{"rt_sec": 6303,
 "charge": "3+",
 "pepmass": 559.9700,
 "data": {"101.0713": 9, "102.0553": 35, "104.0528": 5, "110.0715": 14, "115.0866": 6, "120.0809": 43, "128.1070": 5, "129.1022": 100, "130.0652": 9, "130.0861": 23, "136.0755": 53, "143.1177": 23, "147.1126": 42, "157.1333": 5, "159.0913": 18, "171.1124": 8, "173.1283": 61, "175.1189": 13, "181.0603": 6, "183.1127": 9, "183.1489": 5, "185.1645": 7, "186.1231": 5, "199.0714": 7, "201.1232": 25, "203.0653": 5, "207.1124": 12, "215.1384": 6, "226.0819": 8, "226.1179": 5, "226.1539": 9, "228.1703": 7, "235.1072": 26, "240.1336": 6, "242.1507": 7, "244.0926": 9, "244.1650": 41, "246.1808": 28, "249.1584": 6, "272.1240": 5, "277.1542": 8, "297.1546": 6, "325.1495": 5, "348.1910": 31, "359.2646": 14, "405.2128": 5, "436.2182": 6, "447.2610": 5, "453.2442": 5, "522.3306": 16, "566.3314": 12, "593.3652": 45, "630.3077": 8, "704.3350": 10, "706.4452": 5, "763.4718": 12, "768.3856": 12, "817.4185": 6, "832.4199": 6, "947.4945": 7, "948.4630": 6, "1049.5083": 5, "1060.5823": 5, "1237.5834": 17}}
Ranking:
  ENVKISDEGIAYLVK | fairly confident, 90%
Chemical formula: C75H124N18O25 | Share of listed intensity explained: 49% | Protein's organism: Homo sapiens | Precursor neutral mass: 1676.888 Da | Residues whose order the peaks leave open: E1-N2, V3-E8
Identified fragments: {"y1-H2O": 129.1022, "Imm-Y": 136.0755, "y5": 593.3652, "y1": 147.1126, "a1": 102.0553, "int IAY": 348.1910, "y2": 246.1808, "y1-NH3": 130.0861, "y4": 522.3306, "y3": 359.2646, "y7": 763.4718, "b7-H2O": 768.3856, "b5-H2O": 566.3314, "b2": 244.0926, "b2-H2O": 226.0819, "int GIA": 242.1507, "y2-H2O": 228.1703, "y6": 706.4452, "int GIAY": 405.2128, "b4-H2O": 453.2442, "int AYLV": 447.2610, "b3-H2O": 325.1495}

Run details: Source organism: Homo sapiens. Experimental condition: material: peripheral blood mononuclear cells; treatment: inflammatory stimulation plus dexamethasone; extract: nuclear proteins; method: Q Exactive LC-MS/MS. The digesting enzyme was trypsin. Fragmentation = HCD.